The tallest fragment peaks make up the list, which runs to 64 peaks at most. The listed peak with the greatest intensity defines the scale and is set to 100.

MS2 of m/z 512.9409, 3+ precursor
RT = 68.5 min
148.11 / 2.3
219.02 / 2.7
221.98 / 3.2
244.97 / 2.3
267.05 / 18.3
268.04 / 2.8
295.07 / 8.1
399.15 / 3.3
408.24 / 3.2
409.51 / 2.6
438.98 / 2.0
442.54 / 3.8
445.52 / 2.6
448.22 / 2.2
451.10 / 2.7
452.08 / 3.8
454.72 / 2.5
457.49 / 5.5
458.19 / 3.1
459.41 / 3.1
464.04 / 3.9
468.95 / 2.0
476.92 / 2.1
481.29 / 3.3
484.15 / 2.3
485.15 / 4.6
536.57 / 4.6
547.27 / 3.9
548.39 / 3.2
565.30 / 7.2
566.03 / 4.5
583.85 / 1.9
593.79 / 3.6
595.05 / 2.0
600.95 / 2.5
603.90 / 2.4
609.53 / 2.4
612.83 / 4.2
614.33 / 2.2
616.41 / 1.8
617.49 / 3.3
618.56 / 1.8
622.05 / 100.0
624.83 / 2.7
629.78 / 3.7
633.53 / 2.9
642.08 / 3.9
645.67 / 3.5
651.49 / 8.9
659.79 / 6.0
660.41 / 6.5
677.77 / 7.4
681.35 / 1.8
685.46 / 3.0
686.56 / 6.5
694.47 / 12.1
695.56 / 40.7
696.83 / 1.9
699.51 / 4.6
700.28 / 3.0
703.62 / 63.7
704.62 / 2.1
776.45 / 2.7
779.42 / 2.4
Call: MYLIRVKEPSTAE (almost certain, 99%)
Modifications: none
Elemental formula: C68H113N17O21S
Theoretical neutral mass: 1535.8018 Da
Mass error: -0.6 ppm
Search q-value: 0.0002
Taxon: Schizosaccharomyces pombe
Residues whose order the peaks leave open: I4-V6, K7-T11
Fragment matches:
148.11  y1
219.02  y2
267.05  a2
295.07  b2
408.24  b3
622.05  y11++
694.47  y12-H2O++
695.56  b12++
703.62  y12++
776.45  b6

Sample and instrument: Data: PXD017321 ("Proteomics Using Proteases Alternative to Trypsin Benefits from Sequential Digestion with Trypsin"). Organism: Schizosaccharomyces pombe OY26. Sample details: strain: oy26; material: whole cell lysate; extract: in-gel digest with GluC. For digestion, Glu-C was used. Instrument = LTQ Orbitrap Elite; fragmentation = CID. Fragment tolerance: 0.5 m/z.